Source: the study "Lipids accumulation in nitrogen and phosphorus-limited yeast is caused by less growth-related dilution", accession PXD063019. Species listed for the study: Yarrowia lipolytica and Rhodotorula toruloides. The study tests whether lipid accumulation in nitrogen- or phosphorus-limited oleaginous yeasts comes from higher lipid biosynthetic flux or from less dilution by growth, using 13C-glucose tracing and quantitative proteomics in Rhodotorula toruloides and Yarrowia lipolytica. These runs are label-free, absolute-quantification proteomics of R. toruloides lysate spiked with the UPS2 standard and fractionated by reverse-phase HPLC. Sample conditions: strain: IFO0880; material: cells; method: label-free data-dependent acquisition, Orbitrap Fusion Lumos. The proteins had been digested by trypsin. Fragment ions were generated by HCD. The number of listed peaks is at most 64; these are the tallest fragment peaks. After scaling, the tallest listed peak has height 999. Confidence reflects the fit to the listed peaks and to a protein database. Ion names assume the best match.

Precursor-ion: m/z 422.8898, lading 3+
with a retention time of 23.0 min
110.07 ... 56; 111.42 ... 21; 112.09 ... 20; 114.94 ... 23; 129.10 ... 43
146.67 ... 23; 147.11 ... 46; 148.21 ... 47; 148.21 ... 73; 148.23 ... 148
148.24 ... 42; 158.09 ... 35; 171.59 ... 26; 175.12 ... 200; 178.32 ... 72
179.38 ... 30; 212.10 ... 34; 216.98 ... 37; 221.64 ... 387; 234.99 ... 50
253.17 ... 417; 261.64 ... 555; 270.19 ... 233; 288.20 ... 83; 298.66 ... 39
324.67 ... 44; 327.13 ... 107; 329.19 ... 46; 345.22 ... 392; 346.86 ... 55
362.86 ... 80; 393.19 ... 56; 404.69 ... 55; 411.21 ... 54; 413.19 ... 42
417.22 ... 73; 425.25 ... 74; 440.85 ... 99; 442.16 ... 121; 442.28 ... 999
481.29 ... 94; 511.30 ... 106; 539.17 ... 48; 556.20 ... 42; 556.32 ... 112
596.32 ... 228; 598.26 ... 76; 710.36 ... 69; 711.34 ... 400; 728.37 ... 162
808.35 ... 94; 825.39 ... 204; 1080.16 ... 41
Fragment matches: 175.12 (y1), 288.20 (y2), 345.22 (y3), 442.28 (y4), 221.64 (y4^2), 556.32 (y5), 270.19 (b2), 481.29 (b4), 596.32 (b5), 298.66 (b5^2), 711.34 (b6), 825.39 (b7), 413.19 (b7^2), 158.09 (y1-NH3), 425.25 (y4-NH3), 253.17 (b2-NH3), 808.35 (b7-NH3), 404.69 (b7-NH3^2), 417.22 (parent-NH3^3), 212.10 (int. PN), 327.13 (int. PND), 442.16 (int. PNDD), 556.20 (int. PNDDN), 112.09 (imm. R-NH3)
First choice: IRPNDDNPGLR (0.99)
Modified residues: none
Molecular formula: C52H87N19O18
Monoisotopic mass: 1265.6476 Da
Matched intensity: 67%
Bonds covered: 8 of 10
Precursor neutral mass: 1265.648 Da
Order not shown by the fragments: I1-R2, P3-N4